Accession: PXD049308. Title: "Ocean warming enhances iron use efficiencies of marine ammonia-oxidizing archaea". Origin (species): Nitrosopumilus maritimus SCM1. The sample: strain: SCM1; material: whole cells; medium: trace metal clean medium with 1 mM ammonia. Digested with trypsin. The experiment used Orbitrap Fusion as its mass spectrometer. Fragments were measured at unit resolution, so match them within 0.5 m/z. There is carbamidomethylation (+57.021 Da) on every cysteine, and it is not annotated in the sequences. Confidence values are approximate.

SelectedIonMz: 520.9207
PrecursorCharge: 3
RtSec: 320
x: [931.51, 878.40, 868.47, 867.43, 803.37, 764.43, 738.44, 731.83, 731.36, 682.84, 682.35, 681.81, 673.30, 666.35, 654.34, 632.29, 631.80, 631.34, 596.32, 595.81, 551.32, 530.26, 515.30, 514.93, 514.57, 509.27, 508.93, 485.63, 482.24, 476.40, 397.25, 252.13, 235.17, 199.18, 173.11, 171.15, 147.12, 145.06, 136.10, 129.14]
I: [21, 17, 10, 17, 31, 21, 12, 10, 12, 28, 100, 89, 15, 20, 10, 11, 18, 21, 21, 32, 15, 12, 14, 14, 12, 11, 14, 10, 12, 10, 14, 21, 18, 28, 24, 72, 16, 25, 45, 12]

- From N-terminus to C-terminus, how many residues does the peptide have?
  It contains 14 residues.

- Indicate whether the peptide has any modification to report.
  No.

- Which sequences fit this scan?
  VVTAMQQHDTSTSR [almost certain]

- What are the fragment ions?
  y12^2 681.81
a2 171.15
y10^2 595.81
y7 803.37
b2 199.18
y8 931.51
y11^2 631.34
y6 666.35
y5 551.32
p-H2O^3 514.93
y9^2 530.26
y13^2 731.36

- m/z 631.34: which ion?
  The identity of the m/z 631.34 peak is y11^2: the last 11 residues (AMQQHDTSTSR), charge 2+.

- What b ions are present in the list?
  b2.